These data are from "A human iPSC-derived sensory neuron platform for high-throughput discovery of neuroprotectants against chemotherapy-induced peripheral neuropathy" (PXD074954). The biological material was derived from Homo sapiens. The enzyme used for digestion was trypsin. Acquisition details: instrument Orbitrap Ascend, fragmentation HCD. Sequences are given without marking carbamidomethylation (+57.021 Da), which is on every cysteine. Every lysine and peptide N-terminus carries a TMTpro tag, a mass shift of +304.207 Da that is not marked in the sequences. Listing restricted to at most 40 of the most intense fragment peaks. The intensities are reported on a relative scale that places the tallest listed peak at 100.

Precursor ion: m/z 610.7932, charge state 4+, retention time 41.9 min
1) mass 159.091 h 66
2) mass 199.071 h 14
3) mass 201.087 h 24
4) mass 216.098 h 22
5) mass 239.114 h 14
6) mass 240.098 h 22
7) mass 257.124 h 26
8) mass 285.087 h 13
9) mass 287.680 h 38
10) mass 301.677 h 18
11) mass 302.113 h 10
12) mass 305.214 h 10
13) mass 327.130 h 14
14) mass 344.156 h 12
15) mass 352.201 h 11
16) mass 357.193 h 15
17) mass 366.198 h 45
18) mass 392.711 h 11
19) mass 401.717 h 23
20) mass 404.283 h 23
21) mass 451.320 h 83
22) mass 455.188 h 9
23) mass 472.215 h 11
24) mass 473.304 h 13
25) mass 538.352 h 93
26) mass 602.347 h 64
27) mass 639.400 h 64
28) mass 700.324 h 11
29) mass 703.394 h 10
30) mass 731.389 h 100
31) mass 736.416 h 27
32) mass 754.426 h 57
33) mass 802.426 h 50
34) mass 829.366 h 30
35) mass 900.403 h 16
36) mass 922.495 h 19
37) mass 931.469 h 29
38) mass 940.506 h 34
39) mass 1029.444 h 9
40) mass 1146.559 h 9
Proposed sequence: VS(ph)EEAESQQQWDTSK (99%)
PTMs: phosphorylation on S2
Chemical formula: C88[13C]14H161N22[15N]4O40P
Error: -0.6 ppm
Share of listed intensity explained: 78%
Backbone bonds with an ion: 10 of 14
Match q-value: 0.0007
Protein match: Spectrin beta chain, non-erythrocytic 1 (SPTBN1, Q01082)
Observed mass: 2439.144 Da
Residues whose order the peaks leave open: S2-E3, S7-Q10
Identified fragments: imm W at 159.091; internal EA at 201.087; internal SQ at 216.098; internal QQ at 257.124; internal WD at 302.113; whole tag at 305.214; internal SQQ at 344.156; b1 at 404.283; y1 at 451.320; internal SQQQ at 472.215; b2-H3PO4 at 473.304; y2 at 538.352; b3-H3PO4 at 602.347; y3 at 639.400; b3 at 700.324; b4-H3PO4 at 731.389; y4-H2O at 736.416; y4 at 754.426; b5-H3PO4 at 802.426; b4 at 829.366; b5 at 900.403; y5-H2O at 922.495; b6-H3PO4 at 931.469; y5 at 940.506; b6 at 1029.444; b8-H3PO4 at 1146.559